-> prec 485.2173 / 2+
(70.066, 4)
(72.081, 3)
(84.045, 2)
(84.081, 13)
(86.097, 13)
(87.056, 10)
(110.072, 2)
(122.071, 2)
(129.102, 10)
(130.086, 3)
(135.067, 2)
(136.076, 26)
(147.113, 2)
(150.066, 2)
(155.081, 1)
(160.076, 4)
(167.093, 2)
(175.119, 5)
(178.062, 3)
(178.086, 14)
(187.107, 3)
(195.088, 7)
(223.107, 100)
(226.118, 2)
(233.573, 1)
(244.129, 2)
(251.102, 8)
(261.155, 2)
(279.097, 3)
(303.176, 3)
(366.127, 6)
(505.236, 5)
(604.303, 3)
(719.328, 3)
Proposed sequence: SYDVSNER
Conf.: firm, 99%
Chemical formula: C39H60N12O17
Precursor error: +0.1 ppm
Explained intensity: 66%
Cleavages seen: 4 of 7
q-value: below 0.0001
Protein match: Ribosomal RNA small subunit methyltransferase I (rsmI, A0A0B6AB23)
Residues: 6-13
Neutral mass: 968.420 Da
Residues whose order the peaks leave open: S1-Y2, S5-E7
Assigned peaks:
72.081: V immonium
84.045: E-H2O immonium
87.056: N immonium
136.076: Y immonium
175.119: y_1
187.107: int VS
223.107: a_2
251.102: b_2
279.097: int YD
366.127: b_3
505.236: y_4
604.303: y_5
719.328: y_6

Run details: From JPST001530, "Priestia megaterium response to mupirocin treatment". This one is from Priestia megaterium NBRC 15308 = ATCC 14581. Recorded for this sample: strain: NBRC 15308 (ATCC 14581). Enzyme: trypsin. Acquisition instrument: Q Exactive.